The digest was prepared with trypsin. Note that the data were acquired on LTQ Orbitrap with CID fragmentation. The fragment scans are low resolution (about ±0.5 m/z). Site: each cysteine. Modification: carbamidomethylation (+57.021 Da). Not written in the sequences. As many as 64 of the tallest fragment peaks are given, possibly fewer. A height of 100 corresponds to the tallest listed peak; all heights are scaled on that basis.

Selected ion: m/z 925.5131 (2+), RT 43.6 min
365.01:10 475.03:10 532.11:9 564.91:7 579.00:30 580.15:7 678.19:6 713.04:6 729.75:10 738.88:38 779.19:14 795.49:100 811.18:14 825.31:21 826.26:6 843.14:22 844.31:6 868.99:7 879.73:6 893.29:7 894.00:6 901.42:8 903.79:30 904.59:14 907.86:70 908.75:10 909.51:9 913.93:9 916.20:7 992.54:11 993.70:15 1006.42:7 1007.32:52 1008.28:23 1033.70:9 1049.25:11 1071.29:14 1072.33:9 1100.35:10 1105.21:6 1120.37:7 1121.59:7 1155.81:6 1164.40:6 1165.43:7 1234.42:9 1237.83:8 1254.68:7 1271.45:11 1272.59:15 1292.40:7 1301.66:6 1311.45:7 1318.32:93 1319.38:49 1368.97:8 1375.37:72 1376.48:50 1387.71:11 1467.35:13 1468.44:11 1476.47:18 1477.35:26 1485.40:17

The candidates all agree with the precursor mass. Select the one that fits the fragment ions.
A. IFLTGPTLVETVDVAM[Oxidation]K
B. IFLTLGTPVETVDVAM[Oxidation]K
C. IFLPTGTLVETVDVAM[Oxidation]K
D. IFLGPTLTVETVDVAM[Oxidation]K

The answer is A.

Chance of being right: 0.99
Labelled peaks: 365.01 y3+, 475.03 b4+, 532.11 b5+, 579.00 y5+, 580.15 y5+ 13C, 678.19 y6+, 738.88 y14++, 779.19 y7+, 795.49 y15++, 825.31 b8-H2O+, 826.26 b8-H2O+ 13C, 843.14 b8+, 844.31 b8+ 13C, 868.99 y16++, 916.20 precursor-H2O++, 1007.32 y9+, 1008.28 y9+ 13C, 1071.29 b10+, 1072.33 b10+ 13C, 1120.37 y10+, 1271.45 b12+, 1318.32 y12+, 1319.38 y12+ 13C, 1375.37 y13+, 1376.48 y13+ 13C, 1476.47 y14+, 1485.40 b14+